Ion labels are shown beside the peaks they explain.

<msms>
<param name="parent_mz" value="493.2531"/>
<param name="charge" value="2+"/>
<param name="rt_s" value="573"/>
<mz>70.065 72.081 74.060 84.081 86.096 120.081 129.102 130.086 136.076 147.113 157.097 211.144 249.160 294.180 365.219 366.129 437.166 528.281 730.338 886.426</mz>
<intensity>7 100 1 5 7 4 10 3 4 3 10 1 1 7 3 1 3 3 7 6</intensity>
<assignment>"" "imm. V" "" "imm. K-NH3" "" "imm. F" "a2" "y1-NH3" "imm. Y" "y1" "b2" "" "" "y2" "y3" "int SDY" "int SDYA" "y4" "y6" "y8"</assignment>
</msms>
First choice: VGVSDYAFK
Reliability: high, 99%
Modified residues: none | Elemental formula: C46H68N10O14 | Calculated monoisotopic mass: 984.4916 Da | Precursor mass error: +0.0 ppm | Intensity explained: 91% | Peptide ends: one end was not made by the enzyme

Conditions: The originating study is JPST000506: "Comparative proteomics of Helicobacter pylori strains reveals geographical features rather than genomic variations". Sample conditions: organism: Helicobacter pylori. Digestion enzyme: trypsin.